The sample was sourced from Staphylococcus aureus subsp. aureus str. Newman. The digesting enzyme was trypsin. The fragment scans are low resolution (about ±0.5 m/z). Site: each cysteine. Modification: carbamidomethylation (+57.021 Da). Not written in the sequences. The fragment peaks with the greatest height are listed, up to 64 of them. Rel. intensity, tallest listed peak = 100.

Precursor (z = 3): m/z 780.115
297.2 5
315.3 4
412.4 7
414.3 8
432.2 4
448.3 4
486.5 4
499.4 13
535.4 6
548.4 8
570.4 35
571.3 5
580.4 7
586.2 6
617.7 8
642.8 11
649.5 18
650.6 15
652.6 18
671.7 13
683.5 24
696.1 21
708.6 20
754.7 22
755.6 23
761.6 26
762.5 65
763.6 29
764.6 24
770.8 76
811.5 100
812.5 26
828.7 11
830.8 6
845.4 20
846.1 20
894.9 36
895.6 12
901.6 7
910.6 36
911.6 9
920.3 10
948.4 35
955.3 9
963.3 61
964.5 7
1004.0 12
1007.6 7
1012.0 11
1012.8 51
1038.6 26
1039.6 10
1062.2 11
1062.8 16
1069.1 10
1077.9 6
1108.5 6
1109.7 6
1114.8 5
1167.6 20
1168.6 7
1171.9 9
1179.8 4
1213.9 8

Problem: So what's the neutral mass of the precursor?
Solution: 2337.323 Da [(m/z − 1.00728) × 3].

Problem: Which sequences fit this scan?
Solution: NTVVK[+8.0142]VEGISK[+8.0142]EQVGALASNIR[+10.0083]
Reliability: high, 99%

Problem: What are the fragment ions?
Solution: 297.2 -> b3-H2O; 315.3 -> b3; 412.4 -> y3; 414.3 -> b4; 499.4 -> y4; 570.4 -> y5; 571.3 -> y5 13C; 642.8 -> y18+++ or b12-NH3++; 649.5 -> b6; 652.6 -> y12++; 683.5 -> y6; 696.1 -> y13++; 708.6 -> y20+++; 754.7 -> y7; 755.6 -> b14-H2O++; 811.5 -> y8; 812.5 -> y8 13C; 828.7 -> b16++; 845.4 -> y16++; 894.9 -> y17++; 910.6 -> y9; 911.6 -> y9 13C; 948.4 -> b9; 955.3 -> b19-H2O++; 963.3 -> y18++; 1007.6 -> a10; 1012.8 -> y19++; 1038.6 -> y10; 1039.6 -> y10 13C; 1062.2 -> y20++; 1077.9 -> b21++; 1167.6 -> y11; 1168.6 -> y11 13C; 1171.9 -> b11

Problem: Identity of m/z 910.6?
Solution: That peak, m/z 910.6, is y9: the last 9 residues (VGALASNIR), charge 1+.

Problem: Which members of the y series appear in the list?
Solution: y3, y4, y5, y6, y7, y8, y9, y10, y11, y12, y13, y16, y17, y18, y19 and y20.

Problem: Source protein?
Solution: Large ribosomal subunit protein uL6 (rplF, A6QJ77), residues 128 to 149.